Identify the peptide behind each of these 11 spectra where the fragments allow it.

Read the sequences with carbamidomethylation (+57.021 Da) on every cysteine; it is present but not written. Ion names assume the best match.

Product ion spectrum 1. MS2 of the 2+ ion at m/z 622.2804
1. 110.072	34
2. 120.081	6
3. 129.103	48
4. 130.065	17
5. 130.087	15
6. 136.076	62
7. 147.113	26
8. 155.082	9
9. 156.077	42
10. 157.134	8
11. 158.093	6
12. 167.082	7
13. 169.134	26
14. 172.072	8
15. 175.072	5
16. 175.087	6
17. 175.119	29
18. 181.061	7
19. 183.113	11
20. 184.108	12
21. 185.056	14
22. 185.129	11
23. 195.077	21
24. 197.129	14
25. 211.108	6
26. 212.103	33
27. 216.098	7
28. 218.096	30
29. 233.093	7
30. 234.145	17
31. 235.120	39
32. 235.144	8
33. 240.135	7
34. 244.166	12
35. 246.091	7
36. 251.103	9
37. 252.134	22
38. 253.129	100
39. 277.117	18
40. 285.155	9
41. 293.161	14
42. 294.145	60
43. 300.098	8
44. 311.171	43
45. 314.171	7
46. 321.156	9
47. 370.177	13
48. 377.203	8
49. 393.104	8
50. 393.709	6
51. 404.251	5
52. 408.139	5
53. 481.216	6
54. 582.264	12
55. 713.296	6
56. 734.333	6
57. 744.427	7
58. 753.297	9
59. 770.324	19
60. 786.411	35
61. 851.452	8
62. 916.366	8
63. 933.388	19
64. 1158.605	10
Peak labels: [(156.077, "y1 +H"), (253.129, "y2 +P"), (481.216, "y4 +NN"), (582.264, "y5 +T"), (770.324, "y7 +GM"), (933.388, "y8 +Y"), (212.103, "b2 +NP"), (311.171, "b3 +V"), (235.120, "y2-H2O"), (753.297, "y7-NH3"), (916.366, "y8-NH3"), (195.077, "b2-NH3"), (293.161, "b3-H2O"), (294.145, "b3-NH3"), (184.108, "a2"), (169.134, "int(PV-CO)"), (197.129, "int(PV)"), (216.098, "int(TN)"), (110.072, "Imm-H"), (136.076, "Imm-Y")]
Possible identities:
1. NPVYGMTNNPH - 0.99
PTMs: none
Chemical formula: C53H78N16O17S
Precursor mass error: +0.9 ppm
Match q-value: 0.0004
Observed mass: 1242.546 Da
Termini: one end was not made by the enzyme

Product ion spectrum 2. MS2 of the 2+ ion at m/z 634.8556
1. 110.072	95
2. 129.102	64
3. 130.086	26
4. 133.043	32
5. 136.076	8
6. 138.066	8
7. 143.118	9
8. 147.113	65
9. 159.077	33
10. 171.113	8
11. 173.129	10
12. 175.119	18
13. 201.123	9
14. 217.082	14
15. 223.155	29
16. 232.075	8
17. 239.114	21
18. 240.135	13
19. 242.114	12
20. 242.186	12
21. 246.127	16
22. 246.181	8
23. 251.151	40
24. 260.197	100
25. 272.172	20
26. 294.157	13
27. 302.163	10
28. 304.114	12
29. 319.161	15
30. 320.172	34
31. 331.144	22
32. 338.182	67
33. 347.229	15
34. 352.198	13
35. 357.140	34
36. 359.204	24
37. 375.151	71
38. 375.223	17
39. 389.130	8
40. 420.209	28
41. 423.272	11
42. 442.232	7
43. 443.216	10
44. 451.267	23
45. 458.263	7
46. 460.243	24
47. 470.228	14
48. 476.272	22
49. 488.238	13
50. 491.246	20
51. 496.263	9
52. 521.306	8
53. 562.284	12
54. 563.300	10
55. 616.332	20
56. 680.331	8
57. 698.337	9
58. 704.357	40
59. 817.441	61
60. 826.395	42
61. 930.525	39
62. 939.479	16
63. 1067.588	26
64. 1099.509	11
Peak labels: [(147.113, "y1 +K"), (319.161, "y3 +GD"), (420.209, "y4 +T"), (491.246, "y5 +A"), (562.284, "y6 +A"), (704.357, "y8 +AA"), (817.441, "y9 +I"), (930.525, "y10 +L"), (1067.588, "y11 +H"), (201.123, "b2 +VT"), (338.182, "b3 +H"), (451.267, "b4 +L"), (129.102, "y1-H2O"), (130.086, "y1-NH3"), (320.172, "b3-H2O"), (173.129, "a2"), (423.272, "a4"), (352.198, "int(THL)"), (110.072, "Imm-H")]
Possible identities:
1. VTHLIAAAATGDK as its M+1 isotope - 0.99
PTMs: none
Chemical formula: C55H94N16O18
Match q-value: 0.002
Observed mass: 1267.697 Da (M+1 peak)

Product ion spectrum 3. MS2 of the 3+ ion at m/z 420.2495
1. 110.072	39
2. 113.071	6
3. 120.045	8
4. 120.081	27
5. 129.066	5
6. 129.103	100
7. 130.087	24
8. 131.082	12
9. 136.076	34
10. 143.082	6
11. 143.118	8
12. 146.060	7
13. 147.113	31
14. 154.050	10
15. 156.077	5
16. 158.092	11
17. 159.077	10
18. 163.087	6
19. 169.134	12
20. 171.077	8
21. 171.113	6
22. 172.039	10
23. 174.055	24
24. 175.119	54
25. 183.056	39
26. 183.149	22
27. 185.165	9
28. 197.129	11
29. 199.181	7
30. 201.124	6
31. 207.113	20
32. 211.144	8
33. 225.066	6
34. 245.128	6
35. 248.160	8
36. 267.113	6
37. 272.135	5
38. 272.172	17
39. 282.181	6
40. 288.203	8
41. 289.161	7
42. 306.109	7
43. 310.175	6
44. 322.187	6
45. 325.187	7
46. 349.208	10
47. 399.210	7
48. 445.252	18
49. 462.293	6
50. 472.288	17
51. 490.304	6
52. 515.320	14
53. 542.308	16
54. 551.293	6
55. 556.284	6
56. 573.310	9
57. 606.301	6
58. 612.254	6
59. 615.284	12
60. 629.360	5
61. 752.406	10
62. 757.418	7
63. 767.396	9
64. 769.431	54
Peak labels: [(147.113, "y1 +K"), (197.129, "y3 2+ +FV"), (490.304, "y4 +P"), (310.175, "y5 2+ +E"), (129.103, "y1-H2O"), (130.087, "y1-NH3"), (199.181, "a2"), (120.081, "Imm-F")]
Possible identities:
1. LLDGKLEPFVK - 0.40
Observed mass: 1257.727 Da

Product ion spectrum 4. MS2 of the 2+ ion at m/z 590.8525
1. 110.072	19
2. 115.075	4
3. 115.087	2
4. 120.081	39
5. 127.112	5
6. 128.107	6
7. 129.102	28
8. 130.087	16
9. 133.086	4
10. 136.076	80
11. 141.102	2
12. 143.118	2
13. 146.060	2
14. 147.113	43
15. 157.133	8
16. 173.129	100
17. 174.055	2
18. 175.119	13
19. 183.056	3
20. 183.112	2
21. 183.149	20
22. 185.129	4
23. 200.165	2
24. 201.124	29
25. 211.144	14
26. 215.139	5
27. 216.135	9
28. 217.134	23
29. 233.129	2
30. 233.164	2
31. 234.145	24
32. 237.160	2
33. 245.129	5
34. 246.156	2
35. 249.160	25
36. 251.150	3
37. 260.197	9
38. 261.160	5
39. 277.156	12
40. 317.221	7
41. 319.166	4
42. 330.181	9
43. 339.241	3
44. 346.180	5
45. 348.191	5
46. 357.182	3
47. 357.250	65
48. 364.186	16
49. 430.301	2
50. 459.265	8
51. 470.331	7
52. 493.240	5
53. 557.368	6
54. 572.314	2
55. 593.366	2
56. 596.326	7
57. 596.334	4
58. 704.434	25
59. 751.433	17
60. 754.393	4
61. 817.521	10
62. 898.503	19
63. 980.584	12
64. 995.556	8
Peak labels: [(147.113, "y1 +K"), (260.197, "y2 +I"), (357.250, "y3 +P"), (470.331, "y4 +L"), (557.368, "y5 +S"), (704.434, "y6 +F"), (817.521, "y7 +L"), (980.584, "y8 +Y"), (201.124, "b2 +SI"), (364.186, "b3 +Y"), (129.102, "y1-H2O"), (130.087, "y1-NH3"), (339.241, "y3-H2O"), (183.112, "b2-H2O"), (346.180, "b3-H2O"), (459.265, "b4-H2O"), (173.129, "a2"), (183.149, "int(LP-CO)"), (211.144, "int(LP)"), (233.164, "int(LF-CO)"), (249.160, "int(IY-CO)"), (261.160, "int(LF)"), (277.156, "int(IY)"), (330.181, "int(LFS-H2O)"), (348.191, "int(LFS)"), (120.081, "Imm-F"), (136.076, "Imm-Y")]
Possible identities:
1. SIYLFSLPIK - 0.99
PTMs: none
Chemical formula: C59H93N11O14
Precursor mass error: +0.1 ppm
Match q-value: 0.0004
Observed mass: 1179.690 Da
Termini: one end was not made by the enzyme

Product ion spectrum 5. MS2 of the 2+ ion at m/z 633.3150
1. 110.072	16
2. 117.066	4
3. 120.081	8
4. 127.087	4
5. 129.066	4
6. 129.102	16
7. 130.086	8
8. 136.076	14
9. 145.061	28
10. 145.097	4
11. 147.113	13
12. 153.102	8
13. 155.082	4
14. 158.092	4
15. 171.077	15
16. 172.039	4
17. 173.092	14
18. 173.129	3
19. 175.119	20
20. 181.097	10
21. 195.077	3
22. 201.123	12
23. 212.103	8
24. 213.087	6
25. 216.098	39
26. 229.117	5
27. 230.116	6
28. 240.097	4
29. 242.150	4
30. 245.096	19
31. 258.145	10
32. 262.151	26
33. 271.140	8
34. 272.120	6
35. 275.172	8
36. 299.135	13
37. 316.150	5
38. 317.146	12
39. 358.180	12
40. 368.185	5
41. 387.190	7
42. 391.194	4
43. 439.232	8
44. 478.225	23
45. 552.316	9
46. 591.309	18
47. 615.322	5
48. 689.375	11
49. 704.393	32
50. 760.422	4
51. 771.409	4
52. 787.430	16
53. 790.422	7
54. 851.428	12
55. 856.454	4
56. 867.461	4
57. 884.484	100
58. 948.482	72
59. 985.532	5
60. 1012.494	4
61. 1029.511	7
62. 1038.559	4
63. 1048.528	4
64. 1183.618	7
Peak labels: [(175.119, "y1 +R"), (262.151, "y2 +S"), (391.194, "y3 +E"), (478.225, "y4 +S"), (591.309, "y5 +L"), (704.393, "y6 +L"), (851.428, "y7 +M[Oxidation]"), (948.482, "y8 +P"), (145.061, "b2 +SG"), (216.098, "b3 +A"), (317.146, "b4 +T"), (158.092, "y1-NH3"), (787.430, "y7-CH4SO"), (884.484, "y8-CH4SO"), (985.532, "y9-CH4SO"), (299.135, "b4-H2O"), (117.066, "a2"), (212.103, "int(GAT-H2O)"), (230.116, "int(GAT)"), (358.180, "int(PM[Oxidation]L)")]
Possible identities:
1. SGATPM[Oxidation]LLSESR as its M+1 isotope - 0.99
PTMs: oxidation on M6
Chemical formula: C51H89N15O20S
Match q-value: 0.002
Observed mass: 1264.615 Da (M+1 peak)

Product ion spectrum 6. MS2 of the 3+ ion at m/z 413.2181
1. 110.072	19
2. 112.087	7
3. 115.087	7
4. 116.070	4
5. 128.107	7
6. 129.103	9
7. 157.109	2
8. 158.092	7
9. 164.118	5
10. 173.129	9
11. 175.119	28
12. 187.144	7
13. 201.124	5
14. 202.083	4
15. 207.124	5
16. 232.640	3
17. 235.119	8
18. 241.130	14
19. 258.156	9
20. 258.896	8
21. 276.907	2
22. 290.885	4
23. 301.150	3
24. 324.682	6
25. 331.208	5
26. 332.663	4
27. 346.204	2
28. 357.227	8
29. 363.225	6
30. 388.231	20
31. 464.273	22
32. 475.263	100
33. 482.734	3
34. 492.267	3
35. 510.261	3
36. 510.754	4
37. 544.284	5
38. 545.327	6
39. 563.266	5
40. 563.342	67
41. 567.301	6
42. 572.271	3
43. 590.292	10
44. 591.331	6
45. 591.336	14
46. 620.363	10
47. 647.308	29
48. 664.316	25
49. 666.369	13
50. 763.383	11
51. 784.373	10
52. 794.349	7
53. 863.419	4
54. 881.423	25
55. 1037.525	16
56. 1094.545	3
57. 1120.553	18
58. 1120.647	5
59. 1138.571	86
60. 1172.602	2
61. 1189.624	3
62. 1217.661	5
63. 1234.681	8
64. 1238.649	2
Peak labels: [(175.119, "y1 +R"), (331.208, "y3 +GV"), (388.231, "y4 +G"), (475.263, "y5 +S"), (590.292, "y6 +N[Deamidated]"), (647.308, "y7 +G"), (784.373, "y8 +H"), (881.423, "y9 +P"), (1037.525, "y10 +R"), (1138.571, "y11 +T"), (201.124, "b2 +VT"), (357.227, "b3 +R"), (591.336, "b5 +PH"), (324.682, "b6 2+ +G"), (763.383, "b7 +N[Deamidated]"), (482.734, "b10 2+ +SGG"), (157.109, "y1-H2O"), (158.092, "y1-NH3"), (863.419, "y9-H2O"), (510.261, "y10-H2O 2+"), (510.754, "y10-NH3 2+"), (1120.553, "y11-H2O"), (173.129, "a2"), (563.342, "a5"), (202.083, "int(SGG)"), (207.124, "int(PH-CO)"), (235.119, "int(PH)"), (258.156, "int(TR)"), (301.150, "int(SGGV)"), (492.267, "int(TRPH)"), (110.072, "Imm-H"), (112.087, "Imm-R-NH3")]
Possible identities:
1. VTRPHGN[Deamidated]SGGVR - 0.99
PTMs: deamidation on N7
Chemical formula: C50H84N20O17
Precursor mass error: +0.1 ppm
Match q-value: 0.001
Observed mass: 1236.632 Da

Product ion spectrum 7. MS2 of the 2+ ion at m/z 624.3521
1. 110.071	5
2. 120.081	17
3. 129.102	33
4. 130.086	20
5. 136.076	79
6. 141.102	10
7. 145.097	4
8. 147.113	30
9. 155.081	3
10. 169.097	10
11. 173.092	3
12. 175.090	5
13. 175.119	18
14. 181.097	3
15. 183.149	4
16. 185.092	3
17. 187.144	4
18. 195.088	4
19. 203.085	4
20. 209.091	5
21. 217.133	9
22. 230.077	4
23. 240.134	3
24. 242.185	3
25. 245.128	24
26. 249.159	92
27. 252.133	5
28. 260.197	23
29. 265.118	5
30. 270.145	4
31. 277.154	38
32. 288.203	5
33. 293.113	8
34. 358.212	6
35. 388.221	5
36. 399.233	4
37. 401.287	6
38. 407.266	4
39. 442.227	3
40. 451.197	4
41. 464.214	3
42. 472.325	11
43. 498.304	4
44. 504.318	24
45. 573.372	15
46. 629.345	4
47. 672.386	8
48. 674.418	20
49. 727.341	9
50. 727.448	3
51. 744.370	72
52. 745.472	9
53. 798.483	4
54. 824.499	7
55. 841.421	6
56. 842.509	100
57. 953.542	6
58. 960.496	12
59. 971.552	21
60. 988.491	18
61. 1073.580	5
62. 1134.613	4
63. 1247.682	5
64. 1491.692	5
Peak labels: [(175.119, "y1 +R"), (288.203, "y2 +L"), (401.287, "y3 +L"), (472.325, "y4 +A"), (573.372, "y5 +T"), (674.418, "y6 +T"), (842.509, "y8 +PA"), (971.552, "y9 +E"), (1134.613, "y10 +Y"), (277.154, "b2 +LY"), (960.496, "b9"), (1073.580, "b10 +L"), (727.448, "y7-H2O"), (824.499, "y8-H2O"), (953.542, "y9-H2O"), (249.159, "a2"), (141.102, "int(PA-CO)"), (145.097, "int(AT-CO)"), (155.081, "int(AT-H2O)"), (169.097, "int(PA)"), (173.092, "int(AT)"), (252.133, "int(PAT-H2O)"), (265.118, "int(YE-CO)"), (270.145, "int(PAT)"), (293.113, "int(YE)"), (442.227, "int(PATTA)"), (136.076, "Imm-Y")]
Possible identities:
1. LYEPATTALLR - 0.99
PTMs: none
Chemical formula: C57H94N14O17
Precursor mass error: -2.0 ppm
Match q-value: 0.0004
Observed mass: 1246.690 Da
Termini: one end was not made by the enzyme

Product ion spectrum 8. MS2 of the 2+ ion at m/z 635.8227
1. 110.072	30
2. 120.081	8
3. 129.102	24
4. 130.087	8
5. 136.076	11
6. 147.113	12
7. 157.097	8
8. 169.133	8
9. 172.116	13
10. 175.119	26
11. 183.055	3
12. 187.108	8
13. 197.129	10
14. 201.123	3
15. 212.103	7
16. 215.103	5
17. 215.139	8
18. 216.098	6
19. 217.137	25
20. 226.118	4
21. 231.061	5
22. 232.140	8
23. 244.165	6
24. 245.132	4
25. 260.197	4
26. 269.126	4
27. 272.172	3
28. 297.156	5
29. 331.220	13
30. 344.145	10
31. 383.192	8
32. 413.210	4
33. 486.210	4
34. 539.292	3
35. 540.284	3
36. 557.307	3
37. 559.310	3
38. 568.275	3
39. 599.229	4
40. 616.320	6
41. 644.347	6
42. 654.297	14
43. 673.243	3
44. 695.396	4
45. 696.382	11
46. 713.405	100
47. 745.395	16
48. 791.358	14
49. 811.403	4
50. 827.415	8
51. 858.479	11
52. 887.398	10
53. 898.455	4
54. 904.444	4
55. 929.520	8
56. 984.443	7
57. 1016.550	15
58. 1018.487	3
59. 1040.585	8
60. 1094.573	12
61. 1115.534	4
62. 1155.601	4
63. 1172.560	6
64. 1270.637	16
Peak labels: [(175.119, "y1 +R"), (331.220, "y2 +R"), (713.405, "y6"), (1040.585, "y9 +LVD"), (231.061, "b2 +DD"), (344.145, "b3 +L"), (695.396, "y6-H2O"), (696.382, "y6-NH3"), (811.403, "y7-NH3"), (1270.637, "p"), (383.192, "int(DPVA)"), (539.292, "int(PVADR)")]
Possible identities:
1. DDLVDPVADRR - 0.99
PTMs: none
Chemical formula: C52H87N17O20
Precursor mass error: -0.4 ppm
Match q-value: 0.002
Observed mass: 1269.631 Da
Termini: one end was not made by the enzyme

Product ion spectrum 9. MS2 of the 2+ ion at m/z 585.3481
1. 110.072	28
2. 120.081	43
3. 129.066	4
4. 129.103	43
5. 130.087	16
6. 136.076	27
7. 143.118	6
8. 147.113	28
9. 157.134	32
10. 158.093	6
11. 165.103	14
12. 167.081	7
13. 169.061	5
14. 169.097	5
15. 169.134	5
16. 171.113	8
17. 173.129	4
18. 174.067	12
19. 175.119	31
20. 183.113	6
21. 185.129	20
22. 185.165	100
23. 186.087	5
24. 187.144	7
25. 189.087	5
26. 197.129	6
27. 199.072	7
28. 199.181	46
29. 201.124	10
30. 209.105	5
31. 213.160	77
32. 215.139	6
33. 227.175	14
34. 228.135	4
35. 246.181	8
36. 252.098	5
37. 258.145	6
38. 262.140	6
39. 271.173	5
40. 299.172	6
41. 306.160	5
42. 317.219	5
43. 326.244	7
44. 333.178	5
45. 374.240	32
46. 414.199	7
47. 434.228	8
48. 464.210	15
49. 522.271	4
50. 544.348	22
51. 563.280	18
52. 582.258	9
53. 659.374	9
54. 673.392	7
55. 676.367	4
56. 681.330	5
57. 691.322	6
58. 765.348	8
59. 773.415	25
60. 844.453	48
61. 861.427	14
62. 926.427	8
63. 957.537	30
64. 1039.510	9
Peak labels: [(147.113, "y1 +K"), (246.181, "y2 +V"), (317.219, "y3 +A"), (374.240, "y4 +G"), (544.348, "y6 +GI"), (659.374, "y7 +N[Deamidated]"), (773.415, "y8 +N"), (844.453, "y9 +A"), (957.537, "y10 +I"), (213.160, "b2 +VL"), (326.244, "b3 +I"), (129.103, "y1-H2O"), (130.087, "y1-NH3"), (185.165, "a2"), (129.066, "int(GA)"), (143.118, "int(GI-CO)"), (157.134, "int(IA-CO)"), (158.093, "int(AN-CO)"), (171.113, "int(GI)"), (185.129, "int(IA)"), (186.087, "int(AN)"), (199.181, "int(LI-CO)"), (227.175, "int(LI)"), (228.135, "int(GIG)"), (299.172, "int(IAN)"), (414.199, "int(IANN[Deamidated])")]
Possible identities:
1. VLIANN[Deamidated]GIGAVK - 0.98
PTMs: deamidation on N6
Chemical formula: C52H92N14O16
Precursor mass error: +0.1 ppm
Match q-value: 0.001
Observed mass: 1168.682 Da

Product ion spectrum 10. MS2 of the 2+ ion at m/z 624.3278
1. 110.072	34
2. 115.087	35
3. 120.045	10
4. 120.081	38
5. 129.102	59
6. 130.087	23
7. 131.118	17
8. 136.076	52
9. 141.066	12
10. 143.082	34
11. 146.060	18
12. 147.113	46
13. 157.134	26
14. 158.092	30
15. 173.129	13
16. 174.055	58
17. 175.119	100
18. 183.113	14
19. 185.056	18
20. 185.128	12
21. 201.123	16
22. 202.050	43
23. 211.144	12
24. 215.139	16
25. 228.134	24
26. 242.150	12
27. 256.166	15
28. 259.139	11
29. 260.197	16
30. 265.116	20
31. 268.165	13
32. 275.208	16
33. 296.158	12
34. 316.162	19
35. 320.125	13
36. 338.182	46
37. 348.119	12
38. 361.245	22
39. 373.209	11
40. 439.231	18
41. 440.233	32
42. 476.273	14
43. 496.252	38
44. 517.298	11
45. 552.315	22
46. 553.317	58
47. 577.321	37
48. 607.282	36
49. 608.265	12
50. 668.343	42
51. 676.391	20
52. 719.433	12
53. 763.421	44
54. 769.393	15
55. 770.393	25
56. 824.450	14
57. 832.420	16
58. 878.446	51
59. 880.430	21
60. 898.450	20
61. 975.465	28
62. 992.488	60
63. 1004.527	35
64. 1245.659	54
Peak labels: [(147.113, "y1 +K"), (260.197, "y2 +L"), (361.245, "y3 +T"), (476.273, "y4 +D"), (577.321, "y5 +T"), (676.391, "y6 +V"), (763.421, "y7 +S"), (878.446, "y8 +N[Deamidated]"), (992.488, "y9 +N"), (143.082, "b2 +AA"), (256.166, "b3 +I"), (129.102, "y1-H2O"), (130.087, "y1-NH3"), (373.209, "y7-H2O 2+"), (975.465, "y9-NH3"), (115.087, "a2")]
Possible identities:
1. AAINN[Deamidated]SVTDTLK - 0.98
PTMs: deamidation on N5
Chemical formula: C52H90N14O21
Precursor mass error: +0.4 ppm
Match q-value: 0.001
Observed mass: 1246.641 Da

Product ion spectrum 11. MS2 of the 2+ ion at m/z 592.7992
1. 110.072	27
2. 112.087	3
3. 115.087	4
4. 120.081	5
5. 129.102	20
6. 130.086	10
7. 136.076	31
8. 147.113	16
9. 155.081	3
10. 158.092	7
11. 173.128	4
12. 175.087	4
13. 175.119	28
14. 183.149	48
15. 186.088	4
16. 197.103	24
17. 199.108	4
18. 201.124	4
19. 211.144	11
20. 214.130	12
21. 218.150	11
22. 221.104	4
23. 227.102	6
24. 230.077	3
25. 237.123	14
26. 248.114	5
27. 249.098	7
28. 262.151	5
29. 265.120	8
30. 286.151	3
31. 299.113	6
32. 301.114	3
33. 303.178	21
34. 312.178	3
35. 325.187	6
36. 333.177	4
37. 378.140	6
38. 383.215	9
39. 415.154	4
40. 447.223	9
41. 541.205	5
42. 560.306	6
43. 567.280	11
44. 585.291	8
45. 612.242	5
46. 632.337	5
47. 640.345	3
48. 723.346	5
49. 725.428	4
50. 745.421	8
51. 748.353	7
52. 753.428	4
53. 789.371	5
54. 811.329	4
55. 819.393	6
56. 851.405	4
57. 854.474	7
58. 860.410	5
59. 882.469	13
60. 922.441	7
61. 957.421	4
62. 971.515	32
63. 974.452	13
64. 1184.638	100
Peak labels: [(147.113, "y1 +K"), (218.150, "y2 +A"), (333.177, "y3 +D"), (447.223, "y4 +N"), (560.306, "y5 +I"), (789.371, "y7 +ND"), (860.410, "y8 +A"), (974.452, "y9 +N"), (211.144, "b2 +PI"), (325.187, "b3 +N"), (129.102, "y1-H2O"), (130.086, "y1-NH3"), (201.124, "y2-NH3"), (957.421, "y9-NH3"), (183.149, "a2"), (301.114, "int(AND)"), (415.154, "int(NAND)")]
Possible identities:
1. PINANDINDAK - 0.99
PTMs: none
Chemical formula: C49H81N15O19
Precursor mass error: +0.4 ppm
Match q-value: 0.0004
Observed mass: 1183.584 Da
Termini: one end was not made by the enzyme

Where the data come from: Species listed for the study: Spodoptera frugiperda and Trichoplusia ni. The proteins had been digested by trypsin. The peak lists were processed by MaxQuant, which moves fragments of known charge to their 1+ m/z.